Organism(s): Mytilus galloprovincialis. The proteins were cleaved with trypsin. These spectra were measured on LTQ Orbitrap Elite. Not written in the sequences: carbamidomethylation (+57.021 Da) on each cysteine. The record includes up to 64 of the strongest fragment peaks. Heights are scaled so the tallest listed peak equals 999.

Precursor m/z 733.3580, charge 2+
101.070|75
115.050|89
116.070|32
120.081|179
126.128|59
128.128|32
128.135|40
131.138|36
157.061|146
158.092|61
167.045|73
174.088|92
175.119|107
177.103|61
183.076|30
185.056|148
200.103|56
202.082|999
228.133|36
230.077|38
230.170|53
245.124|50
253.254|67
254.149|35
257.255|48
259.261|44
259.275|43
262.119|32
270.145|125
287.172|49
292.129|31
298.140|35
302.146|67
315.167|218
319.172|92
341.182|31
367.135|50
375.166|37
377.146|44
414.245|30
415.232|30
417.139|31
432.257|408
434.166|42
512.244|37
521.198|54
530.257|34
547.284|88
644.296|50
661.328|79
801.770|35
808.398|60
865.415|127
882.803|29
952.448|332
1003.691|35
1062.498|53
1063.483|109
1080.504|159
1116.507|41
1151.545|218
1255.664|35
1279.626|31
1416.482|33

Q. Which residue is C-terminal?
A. R (arginine).

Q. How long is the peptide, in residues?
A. A total of 14 residues.

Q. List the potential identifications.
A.
1) SNLAQSGFNDLGSR [99%]

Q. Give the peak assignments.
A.
m/z 101.070: immonium Q
m/z 120.081: immonium F
m/z 158.092: y(1)-NH3
m/z 174.088: a(2)
m/z 175.119: y(1)
m/z 185.056: b(2)-NH3
m/z 200.103: internal AQ
m/z 202.082: b(2)
m/z 228.133: internal NL
m/z 230.077: internal ND
m/z 245.124: y(2)-NH3
m/z 262.119: internal FN
m/z 287.172: a(3)
m/z 292.129: internal SGF
m/z 298.140: b(3)-NH3
m/z 302.146: y(3)-NH3
m/z 315.167: b(3)
m/z 319.172: y(3)
m/z 377.146: internal FND
m/z 414.245: y(4)-H2O
m/z 415.232: y(4)-NH3
m/z 432.257: y(4)
m/z 434.166: internal GFND
m/z 530.257: y(5)-NH3
m/z 547.284: y(5)
m/z 644.296: y(6)-NH3
m/z 661.328: y(6)
m/z 808.398: y(7)
m/z 865.415: y(8)
m/z 952.448: y(9)
m/z 1062.498: y(10)-H2O
m/z 1063.483: y(10)-NH3
m/z 1080.504: y(10)
m/z 1151.545: y(11)